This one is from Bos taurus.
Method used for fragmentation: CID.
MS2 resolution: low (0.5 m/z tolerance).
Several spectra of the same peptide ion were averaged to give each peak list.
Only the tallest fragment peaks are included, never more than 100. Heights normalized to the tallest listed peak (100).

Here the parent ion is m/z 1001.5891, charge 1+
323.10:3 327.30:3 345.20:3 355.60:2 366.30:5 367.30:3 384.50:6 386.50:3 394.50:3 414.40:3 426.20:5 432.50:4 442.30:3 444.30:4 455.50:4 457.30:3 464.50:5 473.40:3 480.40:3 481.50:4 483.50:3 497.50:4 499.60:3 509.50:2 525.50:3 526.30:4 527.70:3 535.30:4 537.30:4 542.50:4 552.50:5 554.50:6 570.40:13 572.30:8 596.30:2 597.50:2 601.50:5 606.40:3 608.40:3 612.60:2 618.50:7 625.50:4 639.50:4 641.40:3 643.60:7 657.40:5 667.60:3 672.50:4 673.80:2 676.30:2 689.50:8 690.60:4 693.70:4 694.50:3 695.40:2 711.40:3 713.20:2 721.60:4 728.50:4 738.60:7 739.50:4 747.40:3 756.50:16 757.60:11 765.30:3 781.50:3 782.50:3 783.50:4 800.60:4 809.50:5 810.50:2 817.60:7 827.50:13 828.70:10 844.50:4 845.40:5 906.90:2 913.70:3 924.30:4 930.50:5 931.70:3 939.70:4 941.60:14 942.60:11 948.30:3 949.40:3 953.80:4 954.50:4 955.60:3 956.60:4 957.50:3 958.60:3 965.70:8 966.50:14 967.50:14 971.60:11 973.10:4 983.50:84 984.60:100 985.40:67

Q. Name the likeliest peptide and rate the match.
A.
- ALKAWSVAR (firm)

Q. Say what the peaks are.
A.
  570.40 b5
  689.50 y6
  690.60 y6 M+1
  756.50 b7
  827.50 b8
  983.50 p-H2O
  984.60 p-NH3